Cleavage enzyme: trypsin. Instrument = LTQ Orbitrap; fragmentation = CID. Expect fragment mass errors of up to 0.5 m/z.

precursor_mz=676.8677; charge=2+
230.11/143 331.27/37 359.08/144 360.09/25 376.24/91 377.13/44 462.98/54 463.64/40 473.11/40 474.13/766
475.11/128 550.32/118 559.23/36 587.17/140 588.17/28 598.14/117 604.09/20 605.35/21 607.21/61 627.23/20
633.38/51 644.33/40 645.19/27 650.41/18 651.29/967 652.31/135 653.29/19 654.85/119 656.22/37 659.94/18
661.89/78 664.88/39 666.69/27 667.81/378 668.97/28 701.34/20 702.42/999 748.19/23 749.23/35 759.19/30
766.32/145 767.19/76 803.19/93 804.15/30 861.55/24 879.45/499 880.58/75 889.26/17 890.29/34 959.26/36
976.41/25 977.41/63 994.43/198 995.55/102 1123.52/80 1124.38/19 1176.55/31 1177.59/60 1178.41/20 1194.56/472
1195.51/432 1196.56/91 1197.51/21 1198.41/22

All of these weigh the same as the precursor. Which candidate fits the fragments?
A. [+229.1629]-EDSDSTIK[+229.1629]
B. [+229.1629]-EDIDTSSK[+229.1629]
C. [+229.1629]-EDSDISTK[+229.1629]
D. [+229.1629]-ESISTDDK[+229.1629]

Option B.

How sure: 0.99
Fragment assignments:
331.27: a1
359.08: b1
360.09: b1 isotope
376.24: y1
474.13: b2
475.11: b2 isotope
550.32: y3
559.23: a3
587.17: b3
588.17: b3 isotope
633.38: y4-H2O
651.29: y4
652.31: y4 isotope
667.81: parent-H2O 2+
702.42: b4
749.23: y5-NH3
766.32: y5
767.19: y5 isotope
803.19: b5
804.15: b5 isotope
879.45: y6
880.58: y6 isotope
890.29: b6
976.41: y7-H2O
994.43: y7
995.55: y7 isotope